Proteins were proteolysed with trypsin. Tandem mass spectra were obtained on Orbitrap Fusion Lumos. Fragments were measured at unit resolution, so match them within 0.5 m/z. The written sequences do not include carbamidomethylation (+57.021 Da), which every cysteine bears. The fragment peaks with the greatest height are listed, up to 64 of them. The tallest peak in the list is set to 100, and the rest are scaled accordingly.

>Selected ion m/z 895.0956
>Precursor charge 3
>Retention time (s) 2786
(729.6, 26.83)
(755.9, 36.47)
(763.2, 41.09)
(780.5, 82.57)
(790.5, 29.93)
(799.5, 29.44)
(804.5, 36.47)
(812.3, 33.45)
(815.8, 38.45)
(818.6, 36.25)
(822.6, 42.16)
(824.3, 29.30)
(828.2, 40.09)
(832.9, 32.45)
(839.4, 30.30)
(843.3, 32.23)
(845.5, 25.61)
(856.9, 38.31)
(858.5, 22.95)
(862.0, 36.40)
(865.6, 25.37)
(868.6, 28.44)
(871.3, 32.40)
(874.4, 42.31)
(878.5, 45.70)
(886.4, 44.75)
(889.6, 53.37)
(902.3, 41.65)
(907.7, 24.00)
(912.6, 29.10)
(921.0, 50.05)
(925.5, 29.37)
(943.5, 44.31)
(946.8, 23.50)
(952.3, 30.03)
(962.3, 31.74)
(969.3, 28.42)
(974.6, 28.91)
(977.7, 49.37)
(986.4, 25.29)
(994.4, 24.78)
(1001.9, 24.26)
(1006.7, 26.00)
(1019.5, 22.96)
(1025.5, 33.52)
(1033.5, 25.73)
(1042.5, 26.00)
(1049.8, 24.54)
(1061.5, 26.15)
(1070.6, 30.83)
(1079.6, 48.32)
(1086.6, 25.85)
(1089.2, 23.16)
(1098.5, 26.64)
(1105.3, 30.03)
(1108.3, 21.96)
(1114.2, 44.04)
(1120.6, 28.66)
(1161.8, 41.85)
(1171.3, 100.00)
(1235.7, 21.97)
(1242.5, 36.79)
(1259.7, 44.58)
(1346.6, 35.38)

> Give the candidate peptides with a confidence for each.
DVKNCIIWGNHSSTQYPDVNHAK, very strong

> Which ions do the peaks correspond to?
780.5: y7
799.5: y14²⁺
828.2: y15²⁺
843.3: b7
871.3: b15²⁺
921.0: y16²⁺
925.5: y8-H2O
943.5: y8
977.7: y17²⁺
1086.6: b9
1108.3: b19²⁺
1114.2: y19²⁺
1171.3: y20²⁺
1259.7: y11
1346.6: y12

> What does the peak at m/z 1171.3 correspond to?
m/z 1171.3, ion y20²⁺, the last 20 residues (NCIIWGNHSSTQYPDVNHAK), charge 2+.

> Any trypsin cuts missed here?
n = 1; after K3.

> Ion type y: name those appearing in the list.
y7, y8, y11, y12, y14, y15, y16, y17, y19 and y20.